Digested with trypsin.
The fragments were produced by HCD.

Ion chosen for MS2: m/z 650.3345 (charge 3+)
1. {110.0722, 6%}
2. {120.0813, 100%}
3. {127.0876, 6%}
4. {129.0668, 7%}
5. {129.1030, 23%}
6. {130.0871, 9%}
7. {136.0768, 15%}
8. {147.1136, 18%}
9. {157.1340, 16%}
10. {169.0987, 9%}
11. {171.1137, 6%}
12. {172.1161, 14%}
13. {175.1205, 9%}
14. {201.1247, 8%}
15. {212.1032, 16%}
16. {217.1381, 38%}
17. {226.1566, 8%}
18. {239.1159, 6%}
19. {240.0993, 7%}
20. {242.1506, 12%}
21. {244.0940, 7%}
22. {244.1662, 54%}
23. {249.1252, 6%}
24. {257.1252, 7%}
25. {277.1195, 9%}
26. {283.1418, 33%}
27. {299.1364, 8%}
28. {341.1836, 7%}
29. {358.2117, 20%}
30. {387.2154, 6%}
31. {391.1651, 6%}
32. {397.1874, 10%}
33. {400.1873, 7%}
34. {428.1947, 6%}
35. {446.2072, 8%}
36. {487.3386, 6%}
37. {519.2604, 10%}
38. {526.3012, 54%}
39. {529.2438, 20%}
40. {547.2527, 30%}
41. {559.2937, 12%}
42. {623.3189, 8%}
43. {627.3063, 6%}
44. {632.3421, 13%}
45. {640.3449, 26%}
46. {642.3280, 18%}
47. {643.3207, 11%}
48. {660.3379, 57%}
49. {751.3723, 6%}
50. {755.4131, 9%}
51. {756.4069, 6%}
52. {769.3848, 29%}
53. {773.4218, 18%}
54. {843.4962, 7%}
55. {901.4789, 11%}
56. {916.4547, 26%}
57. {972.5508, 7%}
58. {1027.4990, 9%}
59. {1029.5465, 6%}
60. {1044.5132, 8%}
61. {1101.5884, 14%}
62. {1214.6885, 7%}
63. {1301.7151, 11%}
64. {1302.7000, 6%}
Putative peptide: MLGSMQSIEEEVQALRK (0.90)
Elemental formula: C81H141N23O28S2
Mass error: +3.0 ppm
Peak identities: y1-H2O at 129.1030; y1-NH3 at 130.0871; y1 at 147.1136; a2 at 217.1381; y4 at 487.3386; y8 at 972.5508; y9 at 1101.5884; y10 at 1214.6885; y11 at 1301.7151